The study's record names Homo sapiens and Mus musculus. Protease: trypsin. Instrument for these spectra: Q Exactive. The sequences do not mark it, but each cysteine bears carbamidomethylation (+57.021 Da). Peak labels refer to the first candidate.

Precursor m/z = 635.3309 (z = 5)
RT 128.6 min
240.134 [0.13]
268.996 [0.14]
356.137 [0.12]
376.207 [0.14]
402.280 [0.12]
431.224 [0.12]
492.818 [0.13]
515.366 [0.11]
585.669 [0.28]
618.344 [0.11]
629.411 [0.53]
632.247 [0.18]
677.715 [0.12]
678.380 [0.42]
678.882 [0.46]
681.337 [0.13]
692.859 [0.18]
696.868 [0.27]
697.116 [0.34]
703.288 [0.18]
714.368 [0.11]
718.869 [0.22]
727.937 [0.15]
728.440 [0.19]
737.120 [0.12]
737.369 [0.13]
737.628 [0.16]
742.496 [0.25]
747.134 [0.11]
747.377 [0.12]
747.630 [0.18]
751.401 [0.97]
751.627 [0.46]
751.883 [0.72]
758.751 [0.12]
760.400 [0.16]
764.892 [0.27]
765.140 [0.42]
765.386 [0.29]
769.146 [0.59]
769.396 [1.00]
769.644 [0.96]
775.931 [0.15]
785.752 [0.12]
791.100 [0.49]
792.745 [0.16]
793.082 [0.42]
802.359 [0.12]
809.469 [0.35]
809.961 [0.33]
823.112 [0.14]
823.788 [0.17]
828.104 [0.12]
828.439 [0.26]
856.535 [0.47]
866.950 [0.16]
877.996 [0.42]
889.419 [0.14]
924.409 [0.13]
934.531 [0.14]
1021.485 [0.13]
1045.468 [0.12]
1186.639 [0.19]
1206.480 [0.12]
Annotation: y3+ 402.28; y4+ 515.37; y5+ 629.41; y6+ 742.50; y7+ 856.54; y8++ 492.82; y12++ 727.94; y13++ 809.47; y14++ 878.00; y14+++ 585.67; y15++ 934.53; y16+++ 677.72; y18+++ 758.75; y19+++ 791.10; b7+ 802.36; b17-H2O++ 1021.49; MSH internal 356.14; y12++ isotope 728.44
Likeliest peptide: VAMSHFEPNEYIHYDLLEKNINIVRK (prob. 99%)
Molecular formula: C144H222N38O41S
Mass error: +0.2 ppm
Matched intensity: 25%
Backbone bonds with an ion: 13 of 25
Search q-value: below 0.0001